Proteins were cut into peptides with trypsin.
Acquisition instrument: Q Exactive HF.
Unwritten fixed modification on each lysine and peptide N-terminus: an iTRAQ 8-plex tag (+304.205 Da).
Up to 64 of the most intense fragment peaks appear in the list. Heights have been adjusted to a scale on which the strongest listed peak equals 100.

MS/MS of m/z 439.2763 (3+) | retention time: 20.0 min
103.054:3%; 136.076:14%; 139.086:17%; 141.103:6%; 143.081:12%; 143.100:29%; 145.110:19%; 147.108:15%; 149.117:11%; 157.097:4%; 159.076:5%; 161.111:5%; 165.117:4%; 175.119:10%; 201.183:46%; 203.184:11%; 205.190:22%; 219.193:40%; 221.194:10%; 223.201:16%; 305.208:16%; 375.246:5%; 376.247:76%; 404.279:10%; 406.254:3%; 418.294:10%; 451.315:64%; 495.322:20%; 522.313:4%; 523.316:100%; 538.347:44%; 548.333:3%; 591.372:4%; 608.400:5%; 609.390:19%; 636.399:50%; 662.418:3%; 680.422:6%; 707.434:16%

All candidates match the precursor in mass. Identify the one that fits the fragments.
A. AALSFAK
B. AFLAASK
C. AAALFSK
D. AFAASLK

B (AFLAASK). Match counts for b and y ions: 2 for A, 8 for B, 3 for C and 3 for D.

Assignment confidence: 99%
Interpreted peaks: {"int AA": 143.08, "int AS": 159.08, "cleaved tag": 305.21, "b1": 376.25, "y1": 451.32, "a2": 495.32, "b2": 523.32, "y2": 538.35, "y3-H2O": 591.37, "a3": 608.40, "y3": 609.39, "b3": 636.40, "y4": 680.42, "b4": 707.43}